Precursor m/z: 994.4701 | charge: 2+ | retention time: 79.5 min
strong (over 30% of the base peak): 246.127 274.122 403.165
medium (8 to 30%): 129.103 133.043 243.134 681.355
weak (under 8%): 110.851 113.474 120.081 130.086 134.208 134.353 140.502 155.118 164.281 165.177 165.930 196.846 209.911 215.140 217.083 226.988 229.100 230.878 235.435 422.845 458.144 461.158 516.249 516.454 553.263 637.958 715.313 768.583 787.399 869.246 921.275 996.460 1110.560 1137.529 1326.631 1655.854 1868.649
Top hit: C[Carbamidomethyl]LELFSELAEDKENYK
Estimated confidence: strong, 90%
Modifications: carbamidomethylation on C1; Chemical formula: C87H134N20O31S; Calculated mass: 1986.9245 Da; Precursor error: +0.6 ppm; Backbone bonds with an ion: 6 of 15; Protein: Heat shock protein HSP 90-beta (Hsp90ab1, P11499)
Annotation:
| m/z | ion |
|---|---|
| 553.263 | y(4) |
| 681.355 | y(5) |
| 996.460 | y(8) |
| 274.122 | b(2) |
| 403.165 | b(3) |
| 516.249 | b(4) |
| 129.103 | y(1)-H2O |
| 130.086 | y(1)-NH3 |
| 133.043 | a(1) |
| 246.127 | a(2) |
| 215.140 | int LE-CO |
| 217.083 | int SE |
| 243.134 | int LE |
| 120.081 | F immonium |

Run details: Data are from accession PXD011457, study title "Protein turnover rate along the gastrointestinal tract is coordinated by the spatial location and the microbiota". Derived from Mus musculus. Sample details: fraction: SAX fraction pH 3. Digestion protease: trypsin. Fragmentation used: HCD.